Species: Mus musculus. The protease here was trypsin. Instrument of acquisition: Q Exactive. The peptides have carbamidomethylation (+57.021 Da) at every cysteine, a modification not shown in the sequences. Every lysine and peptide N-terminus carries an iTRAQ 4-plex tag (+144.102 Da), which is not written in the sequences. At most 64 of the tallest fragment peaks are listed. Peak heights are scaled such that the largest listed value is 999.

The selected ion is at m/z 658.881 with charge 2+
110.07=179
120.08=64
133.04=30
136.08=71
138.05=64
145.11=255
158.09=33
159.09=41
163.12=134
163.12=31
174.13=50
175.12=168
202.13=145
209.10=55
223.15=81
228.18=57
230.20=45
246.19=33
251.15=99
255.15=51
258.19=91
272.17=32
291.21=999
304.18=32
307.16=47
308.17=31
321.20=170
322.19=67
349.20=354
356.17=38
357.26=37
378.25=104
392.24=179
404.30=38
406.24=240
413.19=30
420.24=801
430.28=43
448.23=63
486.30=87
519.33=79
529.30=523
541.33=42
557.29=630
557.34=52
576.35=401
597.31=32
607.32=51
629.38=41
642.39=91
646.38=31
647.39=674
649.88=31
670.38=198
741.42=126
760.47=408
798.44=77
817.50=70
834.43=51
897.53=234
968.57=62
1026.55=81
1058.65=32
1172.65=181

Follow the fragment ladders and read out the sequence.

The neutral mass is 1315.747 Da for the 2+ precursor at m/z 658.881.

Take water plus a proton (19.018) as the start and read the y series from the C-terminus:
y1 291.21: +272.19 = K(+144.10)
y2 406.24: +115.03 = D
y3 519.33: +113.09 = L/I
y4 576.35: +57.02 = G
y5 647.39: +71.04 = A
y6 760.47: +113.08 = L/I
y7 897.53: +137.06 = H
Step from the final y ion to the whole peptide (MH+): 419.22 = a gap (could be F + Q, after taking off the terminal +144.10, in either order)

Beginning at a proton (1.007), read the b ions from the N-terminus:
b1 202.13: +201.12 = G with the terminal +144.10
b2 349.20: +147.07 = F
b3 420.24: +71.04 = A
b4 557.29: +137.05 = H
b5 670.38: +113.09 = L/I
b6 741.42: +71.04 = A
b7 798.44: +57.02 = G
b9 1026.55: +228.11 = a gap (could be D + L/I, or E + V, or M + P, in either order)
The whole peptide (MH+ - H2O) lies 272.19 above the last b ion, matching K(+144.10)

The peptide comes out as GFAHLAGLDK, calculated mass 1315.749 Da. Note that the steps do not separate L from I.

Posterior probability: 0.99
Explained peaks: 291.21 [y1], 420.24 [b3], 647.39 [y5], 557.29 [b4], 529.30 [a4], 760.47 [y6], 576.35 [y4], 349.20 [b2], 145.11 [tag ion], 406.24 [y2], 897.53 [y7], 670.38 [b5], 392.24 [a3], 110.07 [H immonium], 321.20 [a2], 202.13 [b1], 741.42 [b6], 251.15 [int HL], 642.39 [a5], 223.15 [int HL-CO], 1026.55 [b9], 519.33 [y3], 798.44 [b7], 322.19 [int AHL], 120.08 [F immonium], 209.10 [int AH], 174.13 [a1], 629.38 [y5-H2O], 356.17 [int FAH], 649.88 [precursor-H2O++]